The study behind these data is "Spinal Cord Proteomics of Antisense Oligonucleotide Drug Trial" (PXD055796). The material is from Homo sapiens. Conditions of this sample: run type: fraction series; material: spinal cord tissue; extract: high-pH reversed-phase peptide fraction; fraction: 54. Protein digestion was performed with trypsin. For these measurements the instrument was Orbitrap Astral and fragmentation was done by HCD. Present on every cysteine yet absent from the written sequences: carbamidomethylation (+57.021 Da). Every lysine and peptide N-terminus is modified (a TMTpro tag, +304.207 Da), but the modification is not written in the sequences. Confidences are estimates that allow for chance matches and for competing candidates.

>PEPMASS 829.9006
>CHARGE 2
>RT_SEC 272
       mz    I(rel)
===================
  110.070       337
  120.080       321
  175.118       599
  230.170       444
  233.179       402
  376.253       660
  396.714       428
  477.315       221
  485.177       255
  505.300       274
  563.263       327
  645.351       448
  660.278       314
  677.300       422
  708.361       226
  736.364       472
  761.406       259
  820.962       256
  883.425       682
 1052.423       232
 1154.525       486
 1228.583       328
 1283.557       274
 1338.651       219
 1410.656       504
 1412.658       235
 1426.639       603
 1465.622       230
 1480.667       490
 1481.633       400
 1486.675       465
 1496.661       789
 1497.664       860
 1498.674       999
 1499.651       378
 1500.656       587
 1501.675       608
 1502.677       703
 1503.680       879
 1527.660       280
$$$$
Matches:
* AEACFVNCVER	99%
Modified residues: only the fixed ones
Chemical formula: C63[13C]7H112N18[15N]2O22S2
Calculated mass: 1657.7877 Da
Precursor mass error: -0.6 ppm
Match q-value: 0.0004
Organism: Homo sapiens
Observed mass: 1657.787 Da
Order not shown by the fragments: A3-C4, C8-E10
Explained peaks: y1 = 175.12, y4 = 563.26, y5 = 677.30, y9 = 1154.53, y10 = 1283.56, b1 = 376.25, b2 = 505.30, b4 = 736.36, b5 = 883.43, y5-NH3 = 660.28, imm(F) = 120.08